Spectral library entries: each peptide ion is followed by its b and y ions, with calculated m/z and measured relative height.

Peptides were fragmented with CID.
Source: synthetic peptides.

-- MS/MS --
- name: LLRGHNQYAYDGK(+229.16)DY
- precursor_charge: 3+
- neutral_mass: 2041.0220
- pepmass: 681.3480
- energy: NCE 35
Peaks
346.204 : 17 = b6^2+;
356.197 : 1 = y4^2+;
410.233 : 100 = b7^2+;
491.764 : 81 = b8^2+;
495.243 : 6 = y6^2+;
527.283 : 61 = b9^2+;
530.761 : 3 = y7^2+;
577.357 : 9 = b5;
608.815 : 21 = b10^2+;
612.293 : 12 = y8^2+;
654.366 : 18 = y3;
666.328 : 68 = b11^2+;
691.400 : 32 = b6;
694.839 : 5 = b12^2+;
711.387 : 49 = y4;
733.344 : 2 = y10^2+;
801.873 : 2 = y11^2+;
819.458 : 9 = b7;
826.414 : 51 = y5;
830.384 : 10 = y12^2+;
873.468 : 4 = b13^2+;
908.434 : 3 = y13^2+;
930.981 : 10 = b14^2+;
964.976 : 9 = y14^2+;
982.522 : 2 = b8;
989.478 : 46 = y6;
1053.559 : 1 = b9;
1060.515 : 29 = y7;
1223.578 : 18 = y8;
1351.637 : 1 = y9

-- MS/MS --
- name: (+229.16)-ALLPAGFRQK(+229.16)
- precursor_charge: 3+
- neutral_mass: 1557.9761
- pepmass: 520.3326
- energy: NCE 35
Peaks
188.642 : 4 = y1^2+;
301.207 : 43 = b1;
330.721 : 6 = y3^2+;
376.276 : 70 = y1;
404.256 : 6 = y4^2+;
414.291 : 74 = b2;
432.766 : 11 = y5^2+;
468.285 : 6 = y6^2+;
504.334 : 98 = y2;
516.811 : 21 = y7^2+;
527.375 : 94 = b3;
528.332 : 98 = b8^2+;
573.353 : 49 = y8^2+;
592.361 : 23 = b9^2+;
624.428 : 4 = b4;
629.895 : 100 = y9^2+;
695.465 : 43 = b5;
752.487 : 47 = b6;
899.555 : 9 = b7;
1032.615 : 17 = y7

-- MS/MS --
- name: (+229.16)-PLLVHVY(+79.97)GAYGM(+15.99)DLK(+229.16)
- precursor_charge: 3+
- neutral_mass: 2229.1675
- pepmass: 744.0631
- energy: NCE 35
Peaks
376.276 : 29 = y1;
395.263 : 21 = b5^2+;
404.725 : 2 = y5^2+;
440.307 : 2 = b2;
444.797 : 7 = b6^2+;
486.257 : 1 = y6^2+;
489.360 : 34 = y2;
521.776 : 2 = y7^2+;
550.286 : 1 = y8^2+;
553.391 : 9 = b3;
566.312 : 15 = b7^2+;
594.823 : 33 = b8^2+;
604.387 : 16 = y3;
630.341 : 63 = b9^2+;
652.460 : 25 = b4;
671.801 : 5 = y9^2+;
711.873 : 100 = b10^2+;
721.335 : 11 = y10^2+;
751.422 : 3 = y4;
789.518 : 16 = b5;
808.444 : 24 = y5;
813.901 : 12 = b12^2+;
839.399 : 8 = y12^2+;
871.415 : 29 = b13^2+;
888.587 : 6 = b6;
895.941 : 7 = y13^2+;
927.957 : 4 = b14^2+;
952.483 : 1 = y14^2+;
971.507 : 14 = y6;
1042.544 : 4 = y7;
1099.566 : 7 = y8;
1131.616 : 3 = b7;
1188.638 : 2 = b8;
1259.675 : 3 = b9;
1342.595 : 5 = y9;
1422.738 : 1 = b10

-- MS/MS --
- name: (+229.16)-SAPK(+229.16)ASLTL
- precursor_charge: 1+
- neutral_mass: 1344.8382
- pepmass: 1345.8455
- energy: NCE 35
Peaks
388.239 : 2 = b2;
842.550 : 29 = b4;
861.561 : 2 = y6;
913.587 : 33 = b5;
958.613 : 100 = y7;
1000.619 : 31 = b6;
1029.651 : 28 = y8;
1113.703 : 55 = b7;
1214.751 : 60 = b8

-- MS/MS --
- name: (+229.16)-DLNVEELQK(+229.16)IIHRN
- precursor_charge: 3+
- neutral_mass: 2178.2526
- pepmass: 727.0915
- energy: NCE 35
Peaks
289.162 : 6 = y2;
345.197 : 33 = b1;
426.221 : 11 = y3;
458.281 : 14 = b2;
505.327 : 8 = y6^2+;
539.305 : 17 = y4;
569.356 : 11 = y7^2+;
572.324 : 31 = b3;
625.898 : 42 = y8^2+;
652.389 : 17 = y5;
671.393 : 31 = b4;
754.941 : 14 = y10^2+;
764.443 : 42 = b9^2+;
800.435 : 36 = b5;
804.475 : 6 = y11^2+;
820.985 : 100 = b10^2+;
861.497 : 17 = y12^2+;
877.527 : 50 = b11^2+;
918.039 : 28 = y13^2+;
929.478 : 47 = b6;
946.056 : 42 = b12^2+;
1009.647 : 6 = y6;
1042.562 : 8 = b7;
1137.705 : 3 = y7;
1170.620 : 6 = b8

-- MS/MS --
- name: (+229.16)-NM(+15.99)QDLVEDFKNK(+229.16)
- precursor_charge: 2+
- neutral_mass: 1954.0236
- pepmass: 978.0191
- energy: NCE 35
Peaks
344.213 : 1 = b1;
376.276 : 15 = y1;
490.319 : 13 = y2;
491.249 : 3 = b2;
618.414 : 2 = y3;
619.307 : 65 = b3;
732.898 : 1 = y10^2+;
880.509 : 4 = y5;
946.487 : 100 = b6;
1075.529 : 2 = b7;
1190.556 : 2 = b8;
1465.719 : 4 = b10;
1579.762 : 7 = b11;
1611.825 : 4 = y11

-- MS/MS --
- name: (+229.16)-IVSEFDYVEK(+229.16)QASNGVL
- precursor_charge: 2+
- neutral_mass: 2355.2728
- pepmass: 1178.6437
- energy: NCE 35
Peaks
343.254 : 3 = b1;
442.323 : 8 = b2;
489.267 : 2 = y5;
523.314 : 1 = y8^2+;
529.355 : 4 = b3;
560.304 : 3 = y6;
637.369 : 2 = y10^2+;
658.397 : 14 = b4;
688.362 : 2 = y7;
776.414 : 1 = y12^2+;
805.466 : 13 = b5;
834.966 : 18 = b10^2+;
849.949 : 2 = y13^2+;
898.995 : 24 = b11^2+;
914.470 : 5 = y14^2+;
920.493 : 60 = b6;
934.514 : 45 = b12^2+;
957.986 : 5 = y15^2+;
978.030 : 19 = b13^2+;
1007.520 : 10 = y16^2+;
1035.051 : 22 = b14^2+;
1045.620 : 20 = y8;
1063.562 : 100 = b15^2+;
1083.556 : 30 = b7;
1113.096 : 90 = b16^2+;
1182.624 : 3 = b8;
1273.731 : 10 = y10;
1311.667 : 18 = b9;
1436.795 : 30 = y11;
1551.822 : 5 = y12;
1668.925 : 7 = b10;
1698.890 : 7 = y13;
1796.984 : 4 = b11;
1827.933 : 5 = y14;
1868.021 : 2 = b12;
1914.965 : 6 = y15

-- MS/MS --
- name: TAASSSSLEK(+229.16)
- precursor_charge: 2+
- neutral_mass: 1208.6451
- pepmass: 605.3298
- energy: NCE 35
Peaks
173.092 : 4 = b2;
244.129 : 15 = b3;
331.161 : 9 = b4;
376.276 : 5 = y1;
396.737 : 2 = y5^2+;
418.193 : 12 = b5;
440.253 : 8 = y6^2+;
483.769 : 22 = y7^2+;
505.225 : 17 = b6;
519.287 : 58 = y8^2+;
554.806 : 11 = y9^2+;
592.257 : 100 = b7;
618.402 : 15 = y3;
705.341 : 44 = b8;
792.466 : 44 = y5;
834.384 : 2 = b9;
879.498 : 33 = y6;
966.531 : 22 = y7;
1037.568 : 8 = y8

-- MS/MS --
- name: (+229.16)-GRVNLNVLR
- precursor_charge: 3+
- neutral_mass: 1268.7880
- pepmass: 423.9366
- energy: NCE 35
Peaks
175.119 : 34 = y1;
222.150 : 9 = b2^2+;
271.684 : 5 = b3^2+;
287.192 : 2 = b1;
288.203 : 12 = y2;
307.703 : 2 = y5^2+;
328.706 : 7 = b4^2+;
364.724 : 2 = y6^2+;
385.248 : 5 = b5^2+;
387.271 : 26 = y3;
414.259 : 2 = y7^2+;
442.269 : 23 = b6^2+;
443.293 : 41 = b2;
491.803 : 56 = b7^2+;
492.309 : 47 = y8^2+;
501.314 : 26 = y4;
542.361 : 2 = b3;
548.345 : 100 = b8^2+;
614.398 : 18 = y5;
728.441 : 3 = y6;
827.510 : 2 = y7;
883.531 : 2 = b6;
982.600 : 3 = b7;
983.611 : 2 = y8

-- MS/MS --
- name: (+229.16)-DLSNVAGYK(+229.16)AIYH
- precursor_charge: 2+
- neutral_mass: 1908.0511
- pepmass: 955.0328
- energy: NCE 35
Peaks
319.140 : 2 = y2;
345.197 : 7 = b1;
458.281 : 2 = b2;
503.261 : 1 = y4;
545.313 : 3 = b3;
659.356 : 9 = b4;
682.880 : 1 = y10^2+;
703.906 : 14 = b9^2+;
726.396 : 2 = y11^2+;
739.424 : 35 = b10^2+;
758.425 : 12 = b5;
782.938 : 12 = y12^2+;
795.966 : 67 = b11^2+;
829.462 : 10 = b6;
860.519 : 6 = y5;
877.498 : 100 = b12^2+;
886.483 : 40 = b7;
1023.582 : 2 = y6;
1049.547 : 4 = b8;
1080.604 : 8 = y7;
1151.641 : 10 = y8;
1250.709 : 3 = y9;
1364.752 : 2 = y10;
1406.804 : 3 = b9;
1451.784 : 3 = y11;
1477.842 : 3 = b10;
1564.869 : 3 = y12;
1590.926 : 4 = b11;
1753.989 : 4 = b12

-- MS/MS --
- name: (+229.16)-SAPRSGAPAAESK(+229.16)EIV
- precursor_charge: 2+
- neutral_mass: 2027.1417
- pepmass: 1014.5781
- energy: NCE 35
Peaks
317.202 : 1 = b1;
360.213 : 1 = y3;
388.239 : 3 = b2;
612.830 : 1 = b11^2+;
641.393 : 3 = b4;
717.471 : 3 = y4;
728.425 : 1 = b5;
785.447 : 3 = b6;
804.503 : 17 = y5;
820.962 : 19 = y14^2+;
834.975 : 20 = b13^2+;
856.484 : 11 = b7;
899.497 : 100 = b14^2+;
933.545 : 6 = y6;
956.039 : 23 = b15^2+;
1004.583 : 1 = y7;
1024.574 : 1 = b9;
1095.611 : 4 = b10;
1172.672 : 10 = y9;
1224.653 : 16 = b11;
1243.710 : 2 = y10;
1300.731 : 4 = y11;
1311.685 : 2 = b12;
1387.763 : 5 = y12;
1640.917 : 3 = y14;
1711.954 : 1 = y15

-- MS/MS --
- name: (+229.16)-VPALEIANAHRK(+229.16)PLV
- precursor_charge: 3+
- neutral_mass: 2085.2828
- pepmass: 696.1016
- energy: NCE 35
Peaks
328.223 : 1 = y3;
329.239 : 11 = b1;
497.328 : 1 = b3;
525.343 : 1 = y7^2+;
582.364 : 2 = y8^2+;
610.413 : 2 = b4;
617.883 : 2 = y9^2+;
623.361 : 2 = b10^2+;
674.425 : 16 = y10^2+;
685.481 : 2 = y4;
738.946 : 1 = y11^2+;
739.455 : 7 = b5;
795.488 : 2 = y12^2+;
831.007 : 3 = y13^2+;
841.582 : 2 = y5;
852.539 : 1 = b6;
880.041 : 100 = b12^2+;
978.641 : 2 = y6;
1163.721 : 1 = y8;
1234.758 : 1 = y9

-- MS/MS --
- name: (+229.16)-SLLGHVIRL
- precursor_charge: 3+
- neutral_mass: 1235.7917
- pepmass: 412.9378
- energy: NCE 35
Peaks
288.203 : 5 = y2;
317.202 : 1 = b1;
319.211 : 35 = y5^2+;
347.722 : 18 = y6^2+;
369.229 : 100 = b5^2+;
401.287 : 49 = y3;
404.264 : 6 = y7^2+;
418.763 : 4 = b6^2+;
430.286 : 14 = b2;
460.806 : 1 = y8^2+;
475.305 : 1 = b7^2+;
500.355 : 65 = y4;
543.370 : 15 = b3;
553.356 : 2 = b8^2+;
600.392 : 54 = b4;
637.414 : 4 = y5;
694.436 : 6 = y6;
737.451 : 4 = b5

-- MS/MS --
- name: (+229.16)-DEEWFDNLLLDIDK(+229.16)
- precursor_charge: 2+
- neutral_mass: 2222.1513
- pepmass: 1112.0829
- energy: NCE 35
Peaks
345.197 : 6 = b1;
376.276 : 50 = y1;
474.240 : 14 = b2;
491.303 : 8 = y2;
529.837 : 1 = y7^2+;
586.858 : 3 = y8^2+;
603.282 : 26 = b3;
604.387 : 37 = y3;
644.372 : 1 = y9^2+;
717.906 : 4 = y10^2+;
719.414 : 23 = y4;
789.362 : 23 = b4;
810.945 : 3 = y11^2+;
832.498 : 29 = y5;
875.467 : 6 = y12^2+;
936.430 : 26 = b5;
939.988 : 13 = y13^2+;
945.582 : 27 = y6;
1051.457 : 88 = b6;
1058.666 : 100 = y7;
1165.500 : 18 = b7;
1172.709 : 51 = y8;
1278.584 : 23 = b8;
1287.736 : 15 = y9;
1391.668 : 17 = b9;
1434.804 : 13 = y10;
1504.752 : 12 = b10;
1619.779 : 27 = b11;
1620.883 : 24 = y11;
1732.863 : 6 = b12;
1749.926 : 4 = y12;
1847.890 : 28 = b13;
1878.969 : 3 = y13